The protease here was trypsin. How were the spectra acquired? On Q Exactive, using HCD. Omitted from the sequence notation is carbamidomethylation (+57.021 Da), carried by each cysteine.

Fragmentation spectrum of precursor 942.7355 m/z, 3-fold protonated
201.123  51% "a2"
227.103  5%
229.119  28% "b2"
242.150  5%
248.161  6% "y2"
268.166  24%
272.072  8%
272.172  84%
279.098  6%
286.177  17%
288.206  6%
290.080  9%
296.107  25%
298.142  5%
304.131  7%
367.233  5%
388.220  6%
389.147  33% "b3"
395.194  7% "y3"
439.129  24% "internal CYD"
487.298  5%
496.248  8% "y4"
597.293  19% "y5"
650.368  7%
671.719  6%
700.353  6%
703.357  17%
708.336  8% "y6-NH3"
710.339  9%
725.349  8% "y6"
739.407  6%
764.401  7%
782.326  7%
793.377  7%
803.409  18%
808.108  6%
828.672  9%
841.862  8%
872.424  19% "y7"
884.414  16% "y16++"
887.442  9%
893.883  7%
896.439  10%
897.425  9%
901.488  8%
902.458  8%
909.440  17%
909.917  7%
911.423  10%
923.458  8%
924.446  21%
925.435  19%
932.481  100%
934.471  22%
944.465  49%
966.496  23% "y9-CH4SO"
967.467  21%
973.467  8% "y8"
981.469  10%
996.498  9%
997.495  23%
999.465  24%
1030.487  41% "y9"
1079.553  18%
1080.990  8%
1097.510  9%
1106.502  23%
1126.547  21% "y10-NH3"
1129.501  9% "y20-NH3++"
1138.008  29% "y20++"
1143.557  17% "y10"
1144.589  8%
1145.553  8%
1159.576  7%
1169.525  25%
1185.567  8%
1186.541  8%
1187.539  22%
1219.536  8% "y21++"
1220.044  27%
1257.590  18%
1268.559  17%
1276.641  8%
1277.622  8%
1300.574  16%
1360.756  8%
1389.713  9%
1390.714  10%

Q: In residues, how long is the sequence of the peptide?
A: The peptide is 24 residues long.

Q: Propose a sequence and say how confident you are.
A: VECYDYDNDGSHDLIGTFQTTM[+15.9949]TK 99%

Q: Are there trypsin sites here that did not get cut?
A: No missed sites.